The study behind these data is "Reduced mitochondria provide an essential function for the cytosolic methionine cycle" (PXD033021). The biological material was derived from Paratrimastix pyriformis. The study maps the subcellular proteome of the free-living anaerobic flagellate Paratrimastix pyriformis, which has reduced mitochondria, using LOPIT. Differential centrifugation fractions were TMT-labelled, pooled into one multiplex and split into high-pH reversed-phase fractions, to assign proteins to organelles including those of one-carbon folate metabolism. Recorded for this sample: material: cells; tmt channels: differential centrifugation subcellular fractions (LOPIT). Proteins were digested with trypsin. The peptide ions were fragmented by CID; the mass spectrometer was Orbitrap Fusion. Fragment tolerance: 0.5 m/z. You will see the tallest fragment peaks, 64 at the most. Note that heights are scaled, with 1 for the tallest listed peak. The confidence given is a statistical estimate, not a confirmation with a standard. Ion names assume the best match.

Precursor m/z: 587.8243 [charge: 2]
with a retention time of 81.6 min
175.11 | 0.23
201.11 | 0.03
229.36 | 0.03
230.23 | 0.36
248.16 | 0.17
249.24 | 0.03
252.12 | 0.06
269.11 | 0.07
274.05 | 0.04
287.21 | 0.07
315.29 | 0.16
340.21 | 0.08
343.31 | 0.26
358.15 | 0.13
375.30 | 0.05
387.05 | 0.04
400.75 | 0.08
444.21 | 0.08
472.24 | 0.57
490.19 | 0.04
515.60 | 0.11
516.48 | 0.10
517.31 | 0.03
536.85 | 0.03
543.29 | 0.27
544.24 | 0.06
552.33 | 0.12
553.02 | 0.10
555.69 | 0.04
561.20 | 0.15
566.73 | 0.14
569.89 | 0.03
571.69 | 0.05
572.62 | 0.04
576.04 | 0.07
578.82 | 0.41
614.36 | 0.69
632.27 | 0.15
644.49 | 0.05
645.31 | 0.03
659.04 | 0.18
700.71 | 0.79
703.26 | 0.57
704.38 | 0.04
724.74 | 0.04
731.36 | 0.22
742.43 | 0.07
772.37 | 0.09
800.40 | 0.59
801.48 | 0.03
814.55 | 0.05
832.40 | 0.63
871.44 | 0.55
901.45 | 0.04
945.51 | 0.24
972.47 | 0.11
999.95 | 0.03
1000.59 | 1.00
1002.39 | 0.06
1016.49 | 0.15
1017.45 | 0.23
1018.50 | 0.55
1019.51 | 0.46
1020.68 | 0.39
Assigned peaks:
| m/z | ion |
|---|---|
| 175.11 | y1 |
| 315.29 | a1 |
| 343.31 | b1 |
| 358.15 | y3-NH3 |
| 375.30 | y3 |
| 444.21 | a2 |
| 472.24 | b2 |
| 543.29 | b3 |
| 561.20 | y4 |
| 578.82 | precursor-H2O++ |
| 614.36 | b4 |
| 632.27 | y5 |
| 703.26 | y6 |
| 704.38 | y6 13C |
| 772.37 | a5 |
| 800.40 | b5 |
| 801.48 | b5 13C |
| 832.40 | y7 |
| 871.44 | b6 |
| 972.47 | a7 |
| 1000.59 | b7 |
Rank 1: [+229.1629]-LEAAWAER [firm]
Mods: a TMT 6/10/11-plex tag on the N-terminus | Chemical formula: C50[13C]4H84N13[15N]O15 | Theoretical neutral mass: 1173.6345 Da | Precursor mass error: -0.4 ppm | Bonds covered: 7 of 7 | From protein: Polysaccharide biosynthesis domain-containing protein (PAPYR_4281, A0ABQ8UM80) | Position in protein: 72-79 | Organism: Paratrimastix pyriformis | Neutral mass: 1173.634 Da